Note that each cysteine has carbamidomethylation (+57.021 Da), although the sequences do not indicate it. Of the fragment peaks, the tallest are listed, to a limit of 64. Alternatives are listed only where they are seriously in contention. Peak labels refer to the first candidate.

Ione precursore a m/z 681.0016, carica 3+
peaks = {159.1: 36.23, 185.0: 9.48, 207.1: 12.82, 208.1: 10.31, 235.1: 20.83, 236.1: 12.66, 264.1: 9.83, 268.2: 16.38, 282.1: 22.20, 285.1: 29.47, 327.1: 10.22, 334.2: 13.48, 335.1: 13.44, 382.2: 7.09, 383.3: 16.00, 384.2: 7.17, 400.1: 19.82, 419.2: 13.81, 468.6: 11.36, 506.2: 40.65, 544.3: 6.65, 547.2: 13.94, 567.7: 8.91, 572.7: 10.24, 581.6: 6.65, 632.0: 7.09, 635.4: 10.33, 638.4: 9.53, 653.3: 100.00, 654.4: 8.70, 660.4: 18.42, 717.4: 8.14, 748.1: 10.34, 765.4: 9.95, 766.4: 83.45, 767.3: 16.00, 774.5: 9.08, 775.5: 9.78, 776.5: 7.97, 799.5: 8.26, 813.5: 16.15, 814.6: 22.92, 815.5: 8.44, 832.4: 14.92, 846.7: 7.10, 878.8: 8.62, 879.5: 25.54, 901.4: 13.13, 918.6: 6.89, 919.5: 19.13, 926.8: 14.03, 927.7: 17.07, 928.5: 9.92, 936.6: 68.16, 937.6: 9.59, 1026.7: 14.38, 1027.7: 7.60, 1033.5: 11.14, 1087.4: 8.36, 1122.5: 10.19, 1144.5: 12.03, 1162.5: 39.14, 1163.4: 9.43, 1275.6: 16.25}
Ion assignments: immonium W = 159.1, y1+ = 185.0, y2-H2O+ = 264.1, y2+ = 282.1, b2+ = 285.1, y5++ = 327.1, b3-H2O+ = 382.2, b3+ = 400.1, y3+ = 419.2, y8++ = 468.6, y4+ = 506.2, b9-H2O++ = 544.3, b4+ = 547.2, b10-H2O++ = 572.7, y16+++ = 632.0, b11++ = 638.4, y5+ = 653.3, y5+ iso1 = 654.4, b5+ = 660.4, b6+ = 717.4, y13++ = 748.1, y6+ = 766.4, y6+ iso1 = 767.3, b7+ = 832.4, y7+ = 879.5, y8-H2O+ = 918.6, b8+ or y8-NH3+ = 919.5, y8+ = 936.6, y8+ iso1 = 937.6, b9-H2O+ = 1087.4, y9+ = 1122.5, b10-H2O+ = 1144.5, b10+ = 1162.5, b10+ iso1 = 1163.4, b11+ = 1275.6
Best match: FHDFLGDSWGILFSHPR[Label:13C(6)15N(4)]
Match confidence: firm, 99%
Next best: none
Modifications: a heavy SILAC label on R17
Elemental formula: C91[13C]6H131N21[15N]4O24
Calculated mass: 2039.9881 Da
Precursor error: -2.5 ppm
Explained intensity: 68%
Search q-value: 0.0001
From protein: Peroxiredoxin-6 (PRDX6, P30041)
Residues: 25-41
Residues whose order the peaks leave open: none

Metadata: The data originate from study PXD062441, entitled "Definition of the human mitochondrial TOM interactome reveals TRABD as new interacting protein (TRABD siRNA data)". Biological source: Homo sapiens. Sample conditions: strain: HEK293 Flp-In T-REx; material: whole cell lysate; medium: SILAC DMEM high glucose with 10% dialyzed FBS; time: 72 h after siRNA transfection; silac mix: TRABD siRNA versus non-targeting siRNA. Enzymatic digestion was performed using trypsin. MS2 spectra: HCD, acquired on Orbitrap Ascend. Fragment masses are of low resolution, good to about 0.5 m/z.